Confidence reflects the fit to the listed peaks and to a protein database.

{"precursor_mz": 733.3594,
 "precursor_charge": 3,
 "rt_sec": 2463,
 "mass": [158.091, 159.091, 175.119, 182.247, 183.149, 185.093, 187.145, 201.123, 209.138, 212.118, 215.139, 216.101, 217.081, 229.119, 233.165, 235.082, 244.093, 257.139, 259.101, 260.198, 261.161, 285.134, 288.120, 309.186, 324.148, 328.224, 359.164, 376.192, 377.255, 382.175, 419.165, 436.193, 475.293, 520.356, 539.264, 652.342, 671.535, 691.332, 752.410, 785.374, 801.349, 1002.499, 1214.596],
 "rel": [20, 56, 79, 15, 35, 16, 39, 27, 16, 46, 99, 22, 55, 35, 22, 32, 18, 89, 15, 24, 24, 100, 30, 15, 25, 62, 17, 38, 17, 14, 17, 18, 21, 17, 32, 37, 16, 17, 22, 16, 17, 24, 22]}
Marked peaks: 175.119 = y1 +R; 376.192 = y3 +SN; 539.264 = y4 +Y; 652.342 = y5 +L; 1002.499 = y8 +NHV; 1214.596 = y10 +PD; 285.134 = b2 +HF; 158.091 = y1-NH3; 359.164 = y3-NH3; 257.139 = a2; 288.120 = SEA internal
Sequence: HFSEAIDLAPDNHVLYSNR
Chance of being right: 90%
Mods: none
Precursor mass error: +0.5 ppm
Bonds covered: 7 of 18
Observed mass: 2197.056 Da

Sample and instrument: The proteins had been digested by trypsin. For these spectra the fragmentation method was HCD.